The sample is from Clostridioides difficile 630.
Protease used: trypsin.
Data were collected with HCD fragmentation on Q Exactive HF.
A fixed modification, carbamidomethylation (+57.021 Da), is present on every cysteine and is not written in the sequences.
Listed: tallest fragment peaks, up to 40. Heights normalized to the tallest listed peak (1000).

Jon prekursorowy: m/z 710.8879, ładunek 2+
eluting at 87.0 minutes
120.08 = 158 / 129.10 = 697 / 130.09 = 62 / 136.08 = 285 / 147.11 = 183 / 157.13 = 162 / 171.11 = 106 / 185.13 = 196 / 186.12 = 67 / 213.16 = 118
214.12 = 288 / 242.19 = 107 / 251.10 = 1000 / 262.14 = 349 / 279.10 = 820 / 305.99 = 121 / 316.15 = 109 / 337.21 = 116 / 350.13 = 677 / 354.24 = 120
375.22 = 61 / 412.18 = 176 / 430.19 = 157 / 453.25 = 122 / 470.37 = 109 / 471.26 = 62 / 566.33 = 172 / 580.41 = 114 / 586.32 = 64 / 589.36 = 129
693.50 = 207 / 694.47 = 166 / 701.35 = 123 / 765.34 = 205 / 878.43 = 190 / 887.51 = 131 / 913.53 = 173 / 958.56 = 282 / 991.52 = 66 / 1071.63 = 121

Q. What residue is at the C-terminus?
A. D, that is, aspartate.

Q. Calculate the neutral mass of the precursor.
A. Neutral mass: 1419.761 Da; formula: (m/z − 1.00728) × 2.

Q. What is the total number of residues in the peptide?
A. It contains 13 residues.

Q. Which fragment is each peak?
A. 262.14: y(2) | 375.22: y(3) | 589.36: y(5) | 887.51: y(8) | 958.56: y(9) | 1071.63: y(10) | 279.10: b(2) | 350.13: b(3) | 251.10: a(2) | 157.13: int(AI-CO) | 185.13: int(AI) | 242.19: int(IK) | 136.08: imm. Y

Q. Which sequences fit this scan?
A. DYAIANAITIIKD, 0.99

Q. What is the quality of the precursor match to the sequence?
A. That is an error of +0.2 ppm, since the calculated m/z is 710.8877.

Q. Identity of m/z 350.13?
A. That's b(3) at m/z 350.13, in other words the first 3 residues (DYA), charge 1+.